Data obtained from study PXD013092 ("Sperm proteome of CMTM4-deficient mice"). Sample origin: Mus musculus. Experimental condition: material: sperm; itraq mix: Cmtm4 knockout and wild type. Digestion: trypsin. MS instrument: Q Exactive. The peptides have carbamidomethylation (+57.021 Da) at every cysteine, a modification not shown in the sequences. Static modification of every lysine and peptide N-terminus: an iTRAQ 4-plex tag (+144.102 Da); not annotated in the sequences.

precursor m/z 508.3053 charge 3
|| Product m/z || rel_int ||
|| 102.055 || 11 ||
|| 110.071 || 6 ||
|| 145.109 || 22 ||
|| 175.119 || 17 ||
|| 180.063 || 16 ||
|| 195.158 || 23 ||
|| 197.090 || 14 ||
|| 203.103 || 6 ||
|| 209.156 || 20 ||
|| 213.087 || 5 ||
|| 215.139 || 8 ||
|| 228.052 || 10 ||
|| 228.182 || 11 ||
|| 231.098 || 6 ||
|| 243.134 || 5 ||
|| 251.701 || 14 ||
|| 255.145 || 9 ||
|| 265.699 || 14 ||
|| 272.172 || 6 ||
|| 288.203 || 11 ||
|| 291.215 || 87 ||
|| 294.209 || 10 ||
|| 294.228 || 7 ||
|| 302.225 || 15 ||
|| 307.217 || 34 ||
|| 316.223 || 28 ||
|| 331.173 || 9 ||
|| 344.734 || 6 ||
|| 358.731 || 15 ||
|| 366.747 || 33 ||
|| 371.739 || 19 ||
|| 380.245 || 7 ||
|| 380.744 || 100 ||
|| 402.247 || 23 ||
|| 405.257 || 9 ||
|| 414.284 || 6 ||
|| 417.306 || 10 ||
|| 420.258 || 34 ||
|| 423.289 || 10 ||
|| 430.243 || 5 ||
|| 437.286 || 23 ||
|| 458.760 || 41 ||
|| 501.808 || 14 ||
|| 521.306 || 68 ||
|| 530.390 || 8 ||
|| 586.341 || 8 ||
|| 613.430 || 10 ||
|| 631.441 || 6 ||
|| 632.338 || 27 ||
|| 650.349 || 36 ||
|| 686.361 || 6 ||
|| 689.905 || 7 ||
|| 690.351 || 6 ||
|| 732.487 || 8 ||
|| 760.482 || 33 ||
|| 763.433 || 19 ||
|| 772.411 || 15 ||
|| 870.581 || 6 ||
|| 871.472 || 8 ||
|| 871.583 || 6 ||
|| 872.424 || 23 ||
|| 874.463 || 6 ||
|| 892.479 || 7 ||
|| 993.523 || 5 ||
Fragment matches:
* 291.215 = y1 +K
* 420.258 = y2 +E
* 521.306 = y3 +T
* 650.349 = y4 +E
* 763.433 = y5 +L
* 892.479 = y6 +E
* 993.523 = y7 +T
* 417.306 = b1 +K
* 209.156 = b1 2+
* 530.390 = b2 +I
* 265.699 = b2 2+
* 631.441 = b3 +T
* 316.223 = b3 2+
* 760.482 = b4 +E
* 380.744 = b4 2+
* 437.286 = b5 2+ +L
* 501.808 = b6 2+ +E
* 402.247 = y2-H2O
* 632.338 = y4-H2O
* 874.463 = y6-H2O
* 613.430 = b3-H2O
* 307.217 = b3-H2O 2+
* 371.739 = b4-H2O 2+
* 732.487 = a4
* 203.103 = internal TE-CO
* 213.087 = internal TE-H2O
* 215.139 = internal IT
* 231.098 = internal TE
* 243.134 = internal EL
* 102.055 = imm(E)
* 145.109 = tag ion
Proposed sequence: KITELETEK
Certainty: confident
Other possibilities: none close
Molecular formula: C59[13C]9H119N14[15N]3O21
Precursor error: -2.5 ppm
Share of listed intensity explained: 64%
Bond coverage: 8 of 8
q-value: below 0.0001
Source protein: Axonemal dynein light intermediate polypeptide 1 (Dnali1, Q8BVN8)
Position in protein: 192-200
Precursor neutral mass: 1521.894 Da